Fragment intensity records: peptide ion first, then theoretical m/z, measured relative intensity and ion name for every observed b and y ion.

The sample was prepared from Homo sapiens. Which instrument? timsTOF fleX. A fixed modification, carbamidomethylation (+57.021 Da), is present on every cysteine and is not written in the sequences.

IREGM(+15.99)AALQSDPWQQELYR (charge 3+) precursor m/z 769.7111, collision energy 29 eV
373.187	50	b7++
399.235	41	b3
429.729	64	b8++
451.266	13	y3
493.758	29	b9++
511.756	38	y7++
537.274	42	b10++
560.283	56	y8++
580.309	36	y4
594.788	53	b11++
603.292	35	b5
617.796	100	y9++
661.312	34	y10++
674.329	17	b6
708.367	50	y5
736.354	43	b13++
745.366	46	b7
781.884	25	y12++
800.383	38	b14++
836.426	34	y6
852.921	28	y14++
858.450	38	b8
864.412	29	b15++
928.933	7	b16++
954.949	30	y16++
985.475	13	b17++
986.509	32	b9
1022.505	16	y7
1067.007	48	b18++
1073.541	18	b10
1119.558	79	y8
1188.568	26	b11
1234.585	15	y9
1321.617	16	y10
1449.676	7	y11

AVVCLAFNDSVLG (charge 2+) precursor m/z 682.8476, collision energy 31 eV
430.212	80	b4
543.296	33	b5
614.333	28	b6
761.401	100	b7
875.444	87	b8
1077.503	89	b10
1095.514	49	y10
1176.572	55	b11

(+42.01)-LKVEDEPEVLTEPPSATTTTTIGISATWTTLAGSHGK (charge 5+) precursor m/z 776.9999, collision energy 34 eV
512.308	32	b4
579.799	58	y11++
648.340	67	b11++
756.377	27	b6
770.416	24	y8
850.952	100	y17++
939.473	59	b17++
1040.520	31	b19++
1091.044	31	b20++
1158.590	5	y11

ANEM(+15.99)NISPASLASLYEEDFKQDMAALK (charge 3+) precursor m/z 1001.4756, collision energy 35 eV
462.165	71	b4
576.208	92	b5
689.292	100	b6
776.324	95	b7
1114.051	89	y20++
1157.567	92	y21++
1344.648	66	y24++

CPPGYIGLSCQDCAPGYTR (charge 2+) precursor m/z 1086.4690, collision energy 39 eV
575.228	78	b5
593.304	100	y5
664.341	78	y6
688.312	74	b6
858.418	79	b8
945.450	63	b9
1067.458	40	y9
1227.488	35	y10
1314.520	34	y11

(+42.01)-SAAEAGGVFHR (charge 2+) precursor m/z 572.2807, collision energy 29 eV
312.178	45	y2
459.246	58	y3
472.204	52	b5
586.247	30	b7
615.336	27	y5
672.358	80	y6
743.395	88	y7
872.437	100	y8
943.474	36	y9

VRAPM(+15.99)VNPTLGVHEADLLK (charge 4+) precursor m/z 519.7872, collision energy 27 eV
286.155	94	b5++
392.710	68	b7++
488.308	84	y4
491.272	74	y9++
547.814	100	y10++
559.345	73	y5
571.302	64	b5
646.864	51	y12++
688.388	55	y6
694.877	66	b13++
703.886	56	y13++
784.413	71	b7
825.446	47	y7
924.515	55	y8
981.536	90	y9

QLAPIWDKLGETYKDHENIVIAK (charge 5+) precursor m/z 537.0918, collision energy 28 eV
331.234	85	y3
430.302	73	y4
523.324	62	b5
543.386	50	y5
583.830	85	y10++
657.429	64	y6
715.886	50	y12++
758.396	100	b13++
780.407	47	y13++
786.472	51	y7
808.918	60	y14++
824.430	9	b7
865.460	50	y15++
923.531	40	y8
929.507	20	y16++
948.486	50	b16++
987.021	71	y17++
1038.558	53	y9
1070.029	55	b18++
1080.060	52	y18++
1166.653	50	y10

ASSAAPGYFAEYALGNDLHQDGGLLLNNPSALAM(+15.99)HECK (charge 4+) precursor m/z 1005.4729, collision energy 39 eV
388.183	56	b5
488.223	79	y8++
580.265	51	y10++
694.308	100	y12++
863.934	70	y15++
1159.523	80	y10
1286.569	23	b13
1316.638	44	b26++
1387.609	14	y12

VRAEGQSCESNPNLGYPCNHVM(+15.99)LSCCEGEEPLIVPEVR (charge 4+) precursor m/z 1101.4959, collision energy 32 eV
461.790	100	y8++
500.283	55	y4
526.311	100	y9++
599.351	67	y5
609.762	83	b11++
641.337	69	b6
712.435	25	y6
771.852	99	b14++
881.894	55	b16++
922.572	73	y8
1051.615	56	y9
1218.517	11	b11
1237.679	60	y11
1321.098	32	y22++